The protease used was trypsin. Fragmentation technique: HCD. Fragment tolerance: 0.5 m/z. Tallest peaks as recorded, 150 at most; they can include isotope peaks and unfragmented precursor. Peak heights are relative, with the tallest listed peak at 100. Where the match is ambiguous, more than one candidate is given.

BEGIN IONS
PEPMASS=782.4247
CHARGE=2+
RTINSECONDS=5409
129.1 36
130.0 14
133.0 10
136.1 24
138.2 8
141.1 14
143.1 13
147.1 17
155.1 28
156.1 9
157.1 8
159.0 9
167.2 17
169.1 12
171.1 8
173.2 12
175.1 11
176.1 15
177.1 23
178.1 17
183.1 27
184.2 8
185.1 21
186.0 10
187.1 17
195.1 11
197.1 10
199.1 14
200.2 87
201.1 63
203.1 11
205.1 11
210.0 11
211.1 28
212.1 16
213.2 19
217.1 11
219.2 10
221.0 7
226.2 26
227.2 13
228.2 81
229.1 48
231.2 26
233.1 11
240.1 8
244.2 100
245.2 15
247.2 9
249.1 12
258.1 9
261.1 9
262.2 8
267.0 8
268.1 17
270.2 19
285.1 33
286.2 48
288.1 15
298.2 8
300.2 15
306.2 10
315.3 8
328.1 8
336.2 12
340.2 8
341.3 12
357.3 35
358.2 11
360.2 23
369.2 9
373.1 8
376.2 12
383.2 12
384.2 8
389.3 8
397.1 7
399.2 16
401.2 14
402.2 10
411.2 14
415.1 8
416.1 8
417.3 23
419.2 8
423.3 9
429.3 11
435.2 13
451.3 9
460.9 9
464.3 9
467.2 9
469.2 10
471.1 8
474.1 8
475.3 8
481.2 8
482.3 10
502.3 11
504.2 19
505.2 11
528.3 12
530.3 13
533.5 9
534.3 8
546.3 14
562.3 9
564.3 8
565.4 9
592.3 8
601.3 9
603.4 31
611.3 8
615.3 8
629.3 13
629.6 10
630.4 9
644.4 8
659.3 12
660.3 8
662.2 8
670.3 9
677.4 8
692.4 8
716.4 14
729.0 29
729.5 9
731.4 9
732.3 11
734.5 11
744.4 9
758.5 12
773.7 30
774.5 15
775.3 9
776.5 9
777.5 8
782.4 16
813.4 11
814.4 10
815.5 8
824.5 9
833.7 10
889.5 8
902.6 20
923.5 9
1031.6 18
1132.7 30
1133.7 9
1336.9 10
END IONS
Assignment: NLGFTEEGIVFLPK [0.99]
Modifications: none
Error: +0.3 ppm
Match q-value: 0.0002
Neutral mass: 1562.835 Da
Fragment annotation: 244.2 y2 | 200.2 a2 | 228.2 b2 | 129.1 y1-H2O | 357.3 y3 | 285.1 b3 | 603.4 y5 | 773.7 precursor-H2O^2 | 1132.7 y10 | 211.1 b2-NH3 | 226.2 y2-H2O | 902.6 y8 | 1031.6 y9 | 147.1 y1 | 268.1 b3-NH3 | 716.4 y6 | 358.2 y3 13C | 1133.7 y10 13C | 340.2 y3-NH3 | 644.4 b6-H2O | 415.1 b4-NH3 | 662.2 b6 | 267.0 b3-H2O